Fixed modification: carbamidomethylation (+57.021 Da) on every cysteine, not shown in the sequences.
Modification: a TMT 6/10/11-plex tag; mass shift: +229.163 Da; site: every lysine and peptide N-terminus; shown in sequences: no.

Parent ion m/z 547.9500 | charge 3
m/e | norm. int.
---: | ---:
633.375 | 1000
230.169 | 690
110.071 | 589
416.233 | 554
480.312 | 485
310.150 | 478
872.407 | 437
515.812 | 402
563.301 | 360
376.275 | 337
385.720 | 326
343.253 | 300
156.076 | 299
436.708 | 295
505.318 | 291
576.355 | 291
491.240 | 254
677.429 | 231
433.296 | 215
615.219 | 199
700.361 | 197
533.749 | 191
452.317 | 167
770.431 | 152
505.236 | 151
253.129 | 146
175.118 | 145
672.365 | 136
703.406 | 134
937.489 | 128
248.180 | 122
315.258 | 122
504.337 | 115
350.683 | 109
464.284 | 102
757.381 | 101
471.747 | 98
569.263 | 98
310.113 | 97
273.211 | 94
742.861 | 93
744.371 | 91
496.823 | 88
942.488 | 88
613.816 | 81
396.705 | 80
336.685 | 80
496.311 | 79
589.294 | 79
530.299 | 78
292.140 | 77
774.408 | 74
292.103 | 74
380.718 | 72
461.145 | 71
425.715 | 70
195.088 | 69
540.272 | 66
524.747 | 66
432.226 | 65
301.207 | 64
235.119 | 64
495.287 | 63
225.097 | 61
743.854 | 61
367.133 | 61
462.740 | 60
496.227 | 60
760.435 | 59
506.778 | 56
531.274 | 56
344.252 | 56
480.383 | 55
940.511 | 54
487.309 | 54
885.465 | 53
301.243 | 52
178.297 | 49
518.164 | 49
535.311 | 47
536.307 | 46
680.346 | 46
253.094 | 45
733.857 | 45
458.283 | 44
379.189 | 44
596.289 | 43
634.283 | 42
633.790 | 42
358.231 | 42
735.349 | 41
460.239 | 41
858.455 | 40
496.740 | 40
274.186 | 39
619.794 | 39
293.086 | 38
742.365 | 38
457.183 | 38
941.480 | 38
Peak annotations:
| m/z | ion |
|---|---|
| 110.071 | Imm-H |
| 195.088 | internal HG |
| 225.097 | internal DH-CO |
| 230.169 | cleaved tag |
| 253.094 | internal DH |
| 273.211 | a1+ |
| 301.207 | b1+ |
| 310.113 | internal HGD |
| 350.683 | b4++ |
| 367.133 | internal GDHG |
| 376.275 | y1+ |
| 379.189 | b5++ |
| 385.720 | y5++ |
| 416.233 | b2+ |
| 436.708 | b6++ |
| 457.183 | internal DFHG |
| 462.740 | y7-H2O++ |
| 471.747 | y7++ |
| 487.309 | y2-H2O+ |
| 496.227 | b7-H2O++ |
| 505.236 | b7++ |
| 505.318 | y2+ |
| 524.747 | b8-H2O++ |
| 531.274 | y8-H2O++ |
| 533.749 | b8++ |
| 535.311 | a3+ |
| 540.272 | y8++ |
| 563.301 | b3+ |
| 569.263 | b9++ |
| 576.355 | y3+ |
| 633.375 | y4+ |
| 633.790 | b10++ |
| 672.365 | a4+ |
| 700.361 | b4+ |
| 757.381 | b5+ |
| 770.431 | y5+ |
| 872.407 | b6+ |
| 885.465 | y6+ |
| 942.488 | y7+ |
Proposed peptide: ADFHGDHGAEK (99%)
Modified residues: only the fixed ones; Molecular formula: C66[13C]8H110N18[15N]2O22; Monoisotopic mass: 1640.8313 Da; Neutral mass: 1640.828 Da; Residues the ladder does not order: none

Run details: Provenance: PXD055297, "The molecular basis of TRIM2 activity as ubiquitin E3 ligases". Organisms in this study: Homo sapiens and Mus musculus. Experimental condition: method: TMT isobaric labelling, high pH reversed-phase fractionation, nanoLC-MS/MS DDA; fraction: fraction 7. Digested with trypsin. Spectra were acquired by HCD fragmentation.